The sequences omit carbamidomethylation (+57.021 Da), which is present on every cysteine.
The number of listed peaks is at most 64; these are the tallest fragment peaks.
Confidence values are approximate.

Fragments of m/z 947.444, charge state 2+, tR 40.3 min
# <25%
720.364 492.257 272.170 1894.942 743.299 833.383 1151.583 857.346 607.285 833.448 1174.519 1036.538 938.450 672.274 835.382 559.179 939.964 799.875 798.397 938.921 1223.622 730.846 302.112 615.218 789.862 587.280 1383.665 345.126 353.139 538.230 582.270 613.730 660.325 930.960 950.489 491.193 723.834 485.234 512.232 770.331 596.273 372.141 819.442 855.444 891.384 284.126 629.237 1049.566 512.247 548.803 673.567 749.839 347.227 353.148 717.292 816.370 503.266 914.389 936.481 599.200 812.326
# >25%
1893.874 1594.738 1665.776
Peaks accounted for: y(2) +PR 272.170, y(4) +GY 492.257, y(5) +D 607.285, y(6) +L 720.364, y(7) +I 833.448, y(10) +NGF 1151.583, y(14) 1594.738, y(15) +A 1665.776, y(15)++ 833.383, b(5) 512.232, b(6) +C 672.274, b(7) +A 743.299, b(8) +N 857.346, b(11) +GFI 1174.519, prec-H2O++ 938.450, prec-NH3++ 938.921, prec 1893.874, internal DAP 284.126, internal PDCANG 615.218
Possible peptides: {"IDAPDCANGFILDGYPR": "99%"}
Mods: only the fixed ones | Chemical formula: C83H124N22O27S | Monoisotopic mass: 1892.8727 Da | Explained intensity: 68% | Bonds covered: 11 of 16 | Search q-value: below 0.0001 | Protein match: Adenylate kinase (adk, Q57CS9) | Position in protein: 72-88 | Residues the ladder does not order: I1-D2, P4-D5, G9-F10, G14-Y15, P16-R17

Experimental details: The sample is from Brucella abortus. The protease here was trypsin. Source instrument: timsTOF Pro.